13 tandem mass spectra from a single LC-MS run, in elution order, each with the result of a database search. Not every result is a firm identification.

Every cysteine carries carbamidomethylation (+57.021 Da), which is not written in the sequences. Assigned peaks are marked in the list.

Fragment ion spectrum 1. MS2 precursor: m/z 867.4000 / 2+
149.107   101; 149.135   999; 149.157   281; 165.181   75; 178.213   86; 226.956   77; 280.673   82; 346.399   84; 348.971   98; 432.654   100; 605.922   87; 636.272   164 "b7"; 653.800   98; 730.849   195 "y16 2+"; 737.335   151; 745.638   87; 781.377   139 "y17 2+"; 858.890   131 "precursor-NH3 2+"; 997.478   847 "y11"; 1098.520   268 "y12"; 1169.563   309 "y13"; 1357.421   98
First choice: GDTPGHATPGHGGATSSAR (high, 90%)
Precursor mass error: -1.3 ppm; Share of listed intensity explained: 45%; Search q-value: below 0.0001; Residues whose order the peaks leave open: G1-D2, P4-H6, P9-R19

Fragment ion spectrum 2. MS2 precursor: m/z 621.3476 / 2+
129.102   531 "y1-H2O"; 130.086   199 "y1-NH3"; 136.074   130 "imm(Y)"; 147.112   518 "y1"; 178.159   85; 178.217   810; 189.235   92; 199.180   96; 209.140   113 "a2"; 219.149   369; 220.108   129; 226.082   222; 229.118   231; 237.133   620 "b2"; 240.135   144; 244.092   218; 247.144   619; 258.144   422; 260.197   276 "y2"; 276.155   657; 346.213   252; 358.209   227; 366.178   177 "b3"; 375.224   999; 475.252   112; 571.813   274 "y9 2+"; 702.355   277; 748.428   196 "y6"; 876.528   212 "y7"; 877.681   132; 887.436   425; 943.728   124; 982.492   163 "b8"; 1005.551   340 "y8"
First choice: VHEKPYVELK (very high, 99%)
Precursor mass error: -0.7 ppm; Share of listed intensity explained: 36%; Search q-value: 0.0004; Residues whose order the peaks leave open: P5-E8

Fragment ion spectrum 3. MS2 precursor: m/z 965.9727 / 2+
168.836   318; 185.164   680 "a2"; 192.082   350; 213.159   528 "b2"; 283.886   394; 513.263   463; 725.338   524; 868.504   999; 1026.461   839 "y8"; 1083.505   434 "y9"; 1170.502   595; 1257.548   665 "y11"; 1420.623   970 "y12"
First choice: IVIGQYSSGPSETNHWR (high, 90%)
Precursor mass error: -1.3 ppm; Share of listed intensity explained: 53%; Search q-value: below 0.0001; Residues whose order the peaks leave open: I1-V2, I3-Q5, P10-R17

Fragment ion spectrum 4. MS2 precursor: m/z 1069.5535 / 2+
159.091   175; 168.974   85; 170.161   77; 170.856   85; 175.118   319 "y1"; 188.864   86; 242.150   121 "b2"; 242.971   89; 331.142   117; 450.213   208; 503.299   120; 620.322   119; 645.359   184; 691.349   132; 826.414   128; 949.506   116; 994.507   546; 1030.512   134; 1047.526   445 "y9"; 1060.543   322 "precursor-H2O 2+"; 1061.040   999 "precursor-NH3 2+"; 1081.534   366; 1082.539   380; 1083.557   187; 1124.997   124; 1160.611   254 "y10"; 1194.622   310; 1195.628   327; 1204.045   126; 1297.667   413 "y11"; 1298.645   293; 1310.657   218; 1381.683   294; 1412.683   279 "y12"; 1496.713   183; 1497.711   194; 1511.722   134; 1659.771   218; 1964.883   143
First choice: QLIQDKDHLSQQVGMLER (high, 90%)
Precursor mass error: -1.2 ppm; Share of listed intensity explained: 35%; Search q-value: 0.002; Residues whose order the peaks leave open: Q1-L2, I3-K6, S10-E17

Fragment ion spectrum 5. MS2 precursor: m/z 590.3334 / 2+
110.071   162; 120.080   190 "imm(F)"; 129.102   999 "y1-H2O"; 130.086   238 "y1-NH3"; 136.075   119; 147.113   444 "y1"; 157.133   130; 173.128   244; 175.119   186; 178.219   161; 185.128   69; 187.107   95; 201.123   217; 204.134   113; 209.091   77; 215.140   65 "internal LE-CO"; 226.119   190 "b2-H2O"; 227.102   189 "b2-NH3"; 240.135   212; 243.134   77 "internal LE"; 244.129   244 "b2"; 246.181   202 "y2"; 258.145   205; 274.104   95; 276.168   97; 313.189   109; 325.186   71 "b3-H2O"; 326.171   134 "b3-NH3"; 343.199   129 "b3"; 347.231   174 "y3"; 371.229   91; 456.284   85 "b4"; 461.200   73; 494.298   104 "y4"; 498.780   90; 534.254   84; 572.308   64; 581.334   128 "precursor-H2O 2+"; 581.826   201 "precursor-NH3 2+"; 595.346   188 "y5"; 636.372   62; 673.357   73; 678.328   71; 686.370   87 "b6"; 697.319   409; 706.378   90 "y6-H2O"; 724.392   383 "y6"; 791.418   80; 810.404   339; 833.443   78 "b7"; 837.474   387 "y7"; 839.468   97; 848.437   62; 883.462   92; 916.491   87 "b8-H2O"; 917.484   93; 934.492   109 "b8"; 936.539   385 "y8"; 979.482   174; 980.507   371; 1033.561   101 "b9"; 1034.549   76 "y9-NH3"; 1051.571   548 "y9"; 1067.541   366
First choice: KDVLETFTVK (very high, 99%)
Precursor mass error: -2.1 ppm; Share of listed intensity explained: 56%; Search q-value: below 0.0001; Residues whose order the peaks leave open: none
Probable co-eluting peptide: ISGLIYEETR, charge 2, m/z 590.81; its peaks: y1 175.119, b2 201.123, b3 258.145, y2 276.168, b4 371.229, y4 534.254, y5 697.319, y6 810.404, y8 980.507, y9 1067.541

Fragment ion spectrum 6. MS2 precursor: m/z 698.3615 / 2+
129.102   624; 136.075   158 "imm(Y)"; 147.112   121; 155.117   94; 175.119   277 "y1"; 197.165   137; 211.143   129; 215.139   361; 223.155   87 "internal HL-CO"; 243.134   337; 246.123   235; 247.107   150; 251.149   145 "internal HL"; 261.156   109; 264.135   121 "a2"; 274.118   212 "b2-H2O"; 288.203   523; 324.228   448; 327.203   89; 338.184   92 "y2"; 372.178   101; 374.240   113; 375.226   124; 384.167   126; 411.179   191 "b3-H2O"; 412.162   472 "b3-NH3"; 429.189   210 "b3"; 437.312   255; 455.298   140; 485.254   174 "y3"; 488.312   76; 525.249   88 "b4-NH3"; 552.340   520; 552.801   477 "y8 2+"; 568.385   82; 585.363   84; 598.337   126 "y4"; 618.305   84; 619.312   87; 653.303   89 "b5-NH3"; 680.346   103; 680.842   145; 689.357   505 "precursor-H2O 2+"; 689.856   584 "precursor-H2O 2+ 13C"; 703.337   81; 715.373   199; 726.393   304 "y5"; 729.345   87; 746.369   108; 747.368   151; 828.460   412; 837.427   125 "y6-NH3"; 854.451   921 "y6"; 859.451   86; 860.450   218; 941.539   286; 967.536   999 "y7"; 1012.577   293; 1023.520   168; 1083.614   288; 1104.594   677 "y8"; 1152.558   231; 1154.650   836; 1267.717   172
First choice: QYHLQQLFYR (very high, 99%)
Precursor mass error: -0.8 ppm; Share of listed intensity explained: 44%; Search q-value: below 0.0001; Residues whose order the peaks leave open: Q1-Y2

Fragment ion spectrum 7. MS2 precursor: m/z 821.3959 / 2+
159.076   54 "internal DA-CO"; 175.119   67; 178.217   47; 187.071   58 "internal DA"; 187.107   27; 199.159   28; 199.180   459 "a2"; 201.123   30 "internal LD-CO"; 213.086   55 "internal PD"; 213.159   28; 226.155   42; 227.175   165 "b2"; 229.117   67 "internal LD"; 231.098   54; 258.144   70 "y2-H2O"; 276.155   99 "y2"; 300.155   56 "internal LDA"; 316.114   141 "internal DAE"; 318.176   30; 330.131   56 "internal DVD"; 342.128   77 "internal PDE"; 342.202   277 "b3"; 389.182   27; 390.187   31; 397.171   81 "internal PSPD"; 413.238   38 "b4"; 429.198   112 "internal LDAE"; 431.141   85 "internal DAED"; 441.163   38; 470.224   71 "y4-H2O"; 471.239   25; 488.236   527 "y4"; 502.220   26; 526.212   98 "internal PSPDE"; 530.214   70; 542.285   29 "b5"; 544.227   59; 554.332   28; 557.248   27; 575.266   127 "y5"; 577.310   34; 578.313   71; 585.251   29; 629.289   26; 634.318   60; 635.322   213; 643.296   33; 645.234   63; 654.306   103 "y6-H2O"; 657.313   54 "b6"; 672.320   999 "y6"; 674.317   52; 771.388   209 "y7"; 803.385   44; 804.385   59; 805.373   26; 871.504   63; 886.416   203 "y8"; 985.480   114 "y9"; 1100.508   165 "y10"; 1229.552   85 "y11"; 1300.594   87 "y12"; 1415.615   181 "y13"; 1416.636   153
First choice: LLDAEDVDVPSPDEK (very high, 99%)
Precursor mass error: -0.5 ppm; Share of listed intensity explained: 76%; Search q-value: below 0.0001; Residues whose order the peaks leave open: P12-D13, E14-K15

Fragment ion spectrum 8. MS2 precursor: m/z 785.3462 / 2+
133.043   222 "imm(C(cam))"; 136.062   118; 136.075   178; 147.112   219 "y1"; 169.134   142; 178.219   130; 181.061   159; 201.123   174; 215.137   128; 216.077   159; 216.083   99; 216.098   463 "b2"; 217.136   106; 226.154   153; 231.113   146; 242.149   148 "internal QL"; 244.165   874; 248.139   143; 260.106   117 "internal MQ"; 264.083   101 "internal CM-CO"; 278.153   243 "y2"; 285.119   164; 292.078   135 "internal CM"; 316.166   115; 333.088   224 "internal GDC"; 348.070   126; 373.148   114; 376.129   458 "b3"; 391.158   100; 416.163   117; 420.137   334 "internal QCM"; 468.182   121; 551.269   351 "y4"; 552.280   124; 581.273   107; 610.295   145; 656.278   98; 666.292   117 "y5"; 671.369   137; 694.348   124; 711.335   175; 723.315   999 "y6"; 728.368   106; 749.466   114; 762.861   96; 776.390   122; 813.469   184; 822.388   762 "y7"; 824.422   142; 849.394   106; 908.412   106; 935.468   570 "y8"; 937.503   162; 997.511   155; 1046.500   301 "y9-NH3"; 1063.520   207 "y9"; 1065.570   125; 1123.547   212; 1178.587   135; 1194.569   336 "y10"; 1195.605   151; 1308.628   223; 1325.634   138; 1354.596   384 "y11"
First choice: SQCMQLVGDCLMK (very high, 99%)
Precursor mass error: -2.6 ppm; Share of listed intensity explained: 50%; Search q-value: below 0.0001; Residues whose order the peaks leave open: S1-Q2, C10-L11
Probable co-eluting peptide: QFDIQLLTHNDPK, charge 2, m/z 784.91; its peaks: y2 244.165, b3 391.158, y5 610.295, y7 824.422, y8 937.503, y9 1065.570

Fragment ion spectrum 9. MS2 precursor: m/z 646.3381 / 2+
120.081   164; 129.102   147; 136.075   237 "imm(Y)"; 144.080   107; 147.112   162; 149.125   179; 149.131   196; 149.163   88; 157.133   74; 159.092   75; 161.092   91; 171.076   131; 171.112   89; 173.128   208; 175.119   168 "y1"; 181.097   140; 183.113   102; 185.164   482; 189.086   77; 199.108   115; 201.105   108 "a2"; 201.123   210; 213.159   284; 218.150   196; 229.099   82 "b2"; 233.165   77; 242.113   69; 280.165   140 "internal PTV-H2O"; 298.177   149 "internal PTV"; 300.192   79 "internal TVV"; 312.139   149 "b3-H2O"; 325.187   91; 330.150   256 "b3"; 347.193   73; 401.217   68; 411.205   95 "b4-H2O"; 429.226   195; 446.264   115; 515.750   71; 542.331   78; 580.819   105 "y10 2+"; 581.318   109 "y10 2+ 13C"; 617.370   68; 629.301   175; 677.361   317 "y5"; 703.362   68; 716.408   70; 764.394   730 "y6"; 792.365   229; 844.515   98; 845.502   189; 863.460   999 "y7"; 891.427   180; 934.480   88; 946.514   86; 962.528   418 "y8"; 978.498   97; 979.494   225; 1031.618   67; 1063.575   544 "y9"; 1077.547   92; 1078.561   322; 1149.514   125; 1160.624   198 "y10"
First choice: MPTVVSPELYR (very high, 99%)
Precursor mass error: -2.0 ppm; Share of listed intensity explained: 44%; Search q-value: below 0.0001; Residues whose order the peaks leave open: P7-Y10

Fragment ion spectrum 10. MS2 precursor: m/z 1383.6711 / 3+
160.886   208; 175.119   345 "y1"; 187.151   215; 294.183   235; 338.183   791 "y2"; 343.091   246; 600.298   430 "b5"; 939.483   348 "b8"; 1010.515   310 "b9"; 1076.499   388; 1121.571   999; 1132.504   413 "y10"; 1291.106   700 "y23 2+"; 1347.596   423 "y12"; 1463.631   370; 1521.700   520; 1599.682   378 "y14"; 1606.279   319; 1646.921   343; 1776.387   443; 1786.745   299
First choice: VKEENPEIAVSASTIPEQIQSLSVHDSQGPPNANEDYR (low, 60%)

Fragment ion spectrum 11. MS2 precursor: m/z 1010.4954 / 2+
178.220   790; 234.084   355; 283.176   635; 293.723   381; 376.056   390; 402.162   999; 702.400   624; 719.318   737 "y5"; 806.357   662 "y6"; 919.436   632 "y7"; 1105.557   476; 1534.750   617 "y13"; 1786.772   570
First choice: LLMQSSAEQLLSPECWK (high, 90%)
Precursor mass error: -2.1 ppm; Share of listed intensity explained: 34%; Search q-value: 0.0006; Residues whose order the peaks leave open: L1-Q4, S5-L10, P13-K17

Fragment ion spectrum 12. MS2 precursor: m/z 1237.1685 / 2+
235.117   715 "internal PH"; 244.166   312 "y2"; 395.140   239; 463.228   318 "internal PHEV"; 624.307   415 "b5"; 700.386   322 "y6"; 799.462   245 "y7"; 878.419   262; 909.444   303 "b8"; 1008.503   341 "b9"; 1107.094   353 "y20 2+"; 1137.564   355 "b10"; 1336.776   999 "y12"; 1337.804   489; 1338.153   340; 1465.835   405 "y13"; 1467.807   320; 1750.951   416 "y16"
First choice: LFPHEVADVEPVLDLVTIQNPK (high, 90%)
Precursor mass error: -1.6 ppm; Share of listed intensity explained: 77%; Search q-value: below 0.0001; Residues whose order the peaks leave open: L1-F2, P3-E5, A7-D8, P11-L15, T17-N20, P21-K22

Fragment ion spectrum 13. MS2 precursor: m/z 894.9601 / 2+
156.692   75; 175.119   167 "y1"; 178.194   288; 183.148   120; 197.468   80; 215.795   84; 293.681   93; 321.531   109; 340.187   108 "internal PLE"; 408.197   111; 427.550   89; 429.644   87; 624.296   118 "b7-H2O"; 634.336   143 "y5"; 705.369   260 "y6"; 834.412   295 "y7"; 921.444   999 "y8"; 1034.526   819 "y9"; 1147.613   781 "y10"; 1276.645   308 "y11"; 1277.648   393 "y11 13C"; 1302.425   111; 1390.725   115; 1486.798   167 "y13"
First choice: GTSGPLELLSEALCSVR (very high, 99%)
Precursor mass error: -1.7 ppm; Share of listed intensity explained: 77%; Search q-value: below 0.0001; Residues whose order the peaks leave open: G1-G4, P5-L6, L13-V16

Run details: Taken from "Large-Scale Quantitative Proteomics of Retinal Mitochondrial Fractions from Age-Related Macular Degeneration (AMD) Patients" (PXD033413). Source species: Homo sapiens. Conditions of this sample: material: retinal pigment epithelium, organelle-enriched fraction; clinical group: no AMD (Minnesota Grading System stage 1). Cleaved with trypsin. Mass spectrometer used: Orbitrap Fusion Lumos.